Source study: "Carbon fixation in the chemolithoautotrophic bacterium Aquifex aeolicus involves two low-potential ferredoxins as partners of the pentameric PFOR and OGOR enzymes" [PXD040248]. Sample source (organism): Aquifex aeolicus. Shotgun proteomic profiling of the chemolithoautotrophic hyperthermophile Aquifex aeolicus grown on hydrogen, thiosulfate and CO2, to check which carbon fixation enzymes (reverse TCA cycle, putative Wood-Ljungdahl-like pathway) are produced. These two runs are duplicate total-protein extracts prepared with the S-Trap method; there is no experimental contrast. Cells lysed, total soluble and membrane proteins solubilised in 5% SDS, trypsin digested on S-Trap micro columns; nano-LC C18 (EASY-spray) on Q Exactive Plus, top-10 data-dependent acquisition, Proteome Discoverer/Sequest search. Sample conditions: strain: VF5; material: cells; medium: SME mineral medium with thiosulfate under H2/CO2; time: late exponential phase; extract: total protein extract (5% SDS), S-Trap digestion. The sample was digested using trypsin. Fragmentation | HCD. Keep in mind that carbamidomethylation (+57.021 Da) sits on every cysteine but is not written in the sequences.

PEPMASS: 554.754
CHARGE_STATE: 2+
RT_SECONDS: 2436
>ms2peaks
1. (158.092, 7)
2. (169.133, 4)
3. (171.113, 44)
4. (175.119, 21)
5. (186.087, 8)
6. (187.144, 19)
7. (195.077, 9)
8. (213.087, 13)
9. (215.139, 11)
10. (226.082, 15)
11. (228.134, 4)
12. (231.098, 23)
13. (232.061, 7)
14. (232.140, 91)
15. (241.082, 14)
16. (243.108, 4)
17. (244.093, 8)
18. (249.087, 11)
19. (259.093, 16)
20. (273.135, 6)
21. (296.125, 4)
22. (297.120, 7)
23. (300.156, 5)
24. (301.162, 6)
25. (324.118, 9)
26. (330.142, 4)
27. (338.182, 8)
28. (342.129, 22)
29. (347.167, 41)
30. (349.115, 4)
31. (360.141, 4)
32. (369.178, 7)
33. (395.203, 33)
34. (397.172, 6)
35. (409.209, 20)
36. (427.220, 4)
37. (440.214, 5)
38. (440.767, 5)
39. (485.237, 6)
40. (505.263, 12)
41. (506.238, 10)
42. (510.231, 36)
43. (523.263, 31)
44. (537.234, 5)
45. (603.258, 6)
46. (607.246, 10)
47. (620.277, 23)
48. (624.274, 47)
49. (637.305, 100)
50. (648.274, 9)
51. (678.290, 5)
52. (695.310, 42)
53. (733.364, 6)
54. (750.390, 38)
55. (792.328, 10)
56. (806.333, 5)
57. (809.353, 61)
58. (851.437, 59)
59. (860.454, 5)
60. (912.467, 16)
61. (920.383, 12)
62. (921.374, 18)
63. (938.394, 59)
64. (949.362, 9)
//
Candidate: GIENANYN(deam)GR
Chance of being right: 0.99
Mods: deamidation on N8; Chemical formula: C45H69N15O18; Calculated monoisotopic mass: 1107.4945 Da; Matched intensity: 48%; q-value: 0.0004; From protein: Uncharacterized protein aq_616 (aq_616, O66868); Residues: 56-65; Species: Aquifex aeolicus; Precursor neutral mass: 1107.493 Da; Stretches of unproven order: G1-I2
Peak labels:
158.092,y(1)-NH3
171.113,b(2)
175.119,y(1)
186.087,int NA
226.082,int EN-H2O
232.140,y(2)
244.093,int EN
300.156,b(3)
330.142,y(3)-NH3
347.167,y(3)
397.172,b(4)-NH3
485.237,b(5)
510.231,y(4)
607.246,y(5)-NH3
624.274,y(5)
678.290,y(6)-NH3
695.310,y(6)
792.328,y(7)-NH3
809.353,y(7)
920.383,y(8)-H2O
921.374,y(8)-NH3
938.394,y(8)